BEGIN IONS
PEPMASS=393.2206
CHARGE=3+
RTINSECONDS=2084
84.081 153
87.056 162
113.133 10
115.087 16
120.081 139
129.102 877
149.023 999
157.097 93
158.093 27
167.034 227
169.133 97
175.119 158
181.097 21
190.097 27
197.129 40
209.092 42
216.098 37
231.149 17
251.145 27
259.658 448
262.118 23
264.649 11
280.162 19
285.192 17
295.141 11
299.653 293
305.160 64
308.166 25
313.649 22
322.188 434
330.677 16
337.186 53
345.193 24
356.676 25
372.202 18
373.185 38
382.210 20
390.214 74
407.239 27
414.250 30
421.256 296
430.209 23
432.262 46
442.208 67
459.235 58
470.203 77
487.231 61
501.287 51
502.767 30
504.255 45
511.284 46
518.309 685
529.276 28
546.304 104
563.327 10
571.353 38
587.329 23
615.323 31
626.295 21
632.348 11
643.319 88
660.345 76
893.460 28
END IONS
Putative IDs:
- GVKFNNPVFR, firm
PTMs: none
Calculated mass: 1176.6404 Da
Error: -0.3 ppm
Bond coverage: 8 of 9
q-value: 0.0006
Species: Homo sapiens
Measured neutral mass: 1176.640 Da
Stretches of unproven order: G1-V2
Assigned peaks: {"175.119": "y1", "322.188": "y2", "421.256": "y3", "518.309": "y4", "259.658": "y4++", "632.348": "y5", "893.460": "y7", "511.284": "y8++", "157.097": "b2", "285.192": "b3", "432.262": "b4", "546.304": "b5", "660.345": "b6", "330.677": "b6++", "158.093": "y1-NH3", "305.160": "y2-NH3", "501.287": "y4-NH3", "251.145": "y4-NH3++", "615.323": "y5-NH3", "308.166": "y5-NH3++", "502.767": "y8-NH3++", "414.250": "b4-H2O", "529.276": "b5-NH3", "264.649": "b5-H2O++", "643.319": "b6-NH3", "129.102": "a2", "169.133": "internal PV-CO", "197.129": "internal PV", "262.118": "internal FN", "390.214": "internal KFN", "504.255": "internal KFNN", "84.081": "Imm-K-NH3", "87.056": "Imm-N", "120.081": "Imm-F"}

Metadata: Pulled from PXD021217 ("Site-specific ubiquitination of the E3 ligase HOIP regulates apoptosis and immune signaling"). Sampled organism(s): Homo sapiens. Conditions of this sample: strain: HEK293T; material: cells; extract: GST-linear TUBE pulldown, in-gel tryptic digest. For digestion, trypsin was used. Precursors were fragmented using HCD; instrument: Q Exactive.